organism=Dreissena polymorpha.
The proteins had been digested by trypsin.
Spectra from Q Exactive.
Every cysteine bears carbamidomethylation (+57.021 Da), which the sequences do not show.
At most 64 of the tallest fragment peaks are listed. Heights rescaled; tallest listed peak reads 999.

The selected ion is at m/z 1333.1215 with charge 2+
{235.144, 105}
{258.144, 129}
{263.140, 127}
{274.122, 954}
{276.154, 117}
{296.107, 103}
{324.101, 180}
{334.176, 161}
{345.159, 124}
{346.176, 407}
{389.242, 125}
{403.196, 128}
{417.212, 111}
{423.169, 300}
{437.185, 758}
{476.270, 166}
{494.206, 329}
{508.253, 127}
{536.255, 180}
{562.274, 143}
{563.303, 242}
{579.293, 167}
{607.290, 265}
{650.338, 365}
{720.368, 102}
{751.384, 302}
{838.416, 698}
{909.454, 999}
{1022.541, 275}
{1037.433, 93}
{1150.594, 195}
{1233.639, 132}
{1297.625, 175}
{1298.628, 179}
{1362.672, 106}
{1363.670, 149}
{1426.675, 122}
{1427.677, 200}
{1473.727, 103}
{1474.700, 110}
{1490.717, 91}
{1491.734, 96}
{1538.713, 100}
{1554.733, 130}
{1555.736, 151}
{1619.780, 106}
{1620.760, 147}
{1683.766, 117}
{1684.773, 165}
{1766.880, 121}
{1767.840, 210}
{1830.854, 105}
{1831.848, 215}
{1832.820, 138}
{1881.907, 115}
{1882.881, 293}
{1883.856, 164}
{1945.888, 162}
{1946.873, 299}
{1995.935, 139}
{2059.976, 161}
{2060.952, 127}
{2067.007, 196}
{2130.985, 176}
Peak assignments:
* 276.154 = y2
* 389.242 = y3
* 476.270 = y4
* 563.303 = y5
* 650.338 = y6
* 751.384 = y7
* 838.416 = y8
* 909.454 = y9
* 1022.541 = y10
* 1150.594 = y11
* 1297.625 = y12
* 1426.675 = y13
* 1554.733 = y14
* 1683.766 = y15
* 1830.854 = y16
* 1945.888 = y17
* 274.122 = b2
* 437.185 = b3
* 536.255 = b4
* 607.290 = b5
* 720.368 = b6
* 258.144 = y2-H2O
* 1233.639 = y12-CH4SO
* 1362.672 = y13-CH4SO
* 1619.780 = y15-CH4SO
* 579.293 = a5
* 235.144 = internal-YV-CO
* 263.140 = internal-YV
* 296.107 = internal-CY-CO
* 324.101 = internal-CY
* 334.176 = internal-YVA
* 423.169 = internal-CYV
* 494.206 = internal-CYVA
* 1298.628 = y12 iso1
* 1363.670 = y13-CH4SO iso1
* 1427.677 = y13 iso1
* 1555.736 = y14 iso1
* 1684.773 = y15 iso1
* 1831.848 = y16 iso1
Suggested sequence: LCYVALDFEQEM[+15.9949]QIASTSSSLEK
Assignment confidence: 99%
Elemental formula: C114H181N27O42S2
Error: -0.5 ppm
Intensity explained: 71%
Bond coverage: 20 of 22
Protein: Actin (DPMN_090958, A0A9D4QYS5)
Residues: 217-239
Protein's organism: Dreissena polymorpha
Stretches of unproven order: L1-C2, E22-K23